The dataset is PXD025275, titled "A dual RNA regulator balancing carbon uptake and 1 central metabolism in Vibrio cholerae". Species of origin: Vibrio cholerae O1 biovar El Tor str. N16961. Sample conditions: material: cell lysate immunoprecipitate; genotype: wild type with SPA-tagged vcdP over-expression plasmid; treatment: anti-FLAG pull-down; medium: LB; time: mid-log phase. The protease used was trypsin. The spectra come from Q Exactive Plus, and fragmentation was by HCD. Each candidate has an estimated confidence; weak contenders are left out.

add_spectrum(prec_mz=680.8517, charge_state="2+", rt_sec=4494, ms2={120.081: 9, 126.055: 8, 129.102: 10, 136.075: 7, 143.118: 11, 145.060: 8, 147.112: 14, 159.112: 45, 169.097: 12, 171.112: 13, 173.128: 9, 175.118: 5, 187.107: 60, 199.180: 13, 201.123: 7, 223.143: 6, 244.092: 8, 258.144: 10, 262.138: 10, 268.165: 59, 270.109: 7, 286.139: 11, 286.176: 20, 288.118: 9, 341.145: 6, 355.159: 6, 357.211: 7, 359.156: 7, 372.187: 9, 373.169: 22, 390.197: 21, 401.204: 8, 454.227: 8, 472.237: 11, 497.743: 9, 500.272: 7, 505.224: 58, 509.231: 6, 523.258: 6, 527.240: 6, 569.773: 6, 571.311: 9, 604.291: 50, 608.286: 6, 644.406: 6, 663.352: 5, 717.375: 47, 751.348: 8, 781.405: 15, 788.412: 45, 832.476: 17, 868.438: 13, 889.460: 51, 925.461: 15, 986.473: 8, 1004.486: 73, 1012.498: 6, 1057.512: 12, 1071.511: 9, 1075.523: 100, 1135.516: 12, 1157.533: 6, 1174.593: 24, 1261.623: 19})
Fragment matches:
147.112  y1 +K
262.138  y2 +D
390.197  y3 +Q
505.224  y4 +D
604.291  y5 +V
717.375  y6 +L
788.412  y7 +A
889.460  y8 +T
1004.486  y9 +D
1075.523  y10 +A
1174.593  y11 +V
1261.623  y12 +S
187.107  b2 +VS
286.176  b3 +V
357.211  b4 +A
472.237  b5 +D
129.102  y1-H2O
372.187  y3-H2O
373.169  y3-NH3
986.473  y9-H2O
1057.512  y10-H2O
169.097  b2-H2O
268.165  b3-H2O
454.227  b5-H2O
159.112  a2
143.118  int VA-CO
171.112  int VA
244.092  int DQ
258.144  int SVA
270.109  int ADT-H2O
286.139  int VAD
288.118  int ADT
359.156  int ADTA
401.204  int DTAL
Match: VSVADTALVDQDK
Match confidence: 99%
PTMs: none
Chemical formula: C57H97N15O23
Theoretical neutral mass: 1359.6882 Da
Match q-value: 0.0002
Protein match: PTS system glucose-specific EIICB component (VC_2013, Q9KQI5)
Observed mass: 1359.689 Da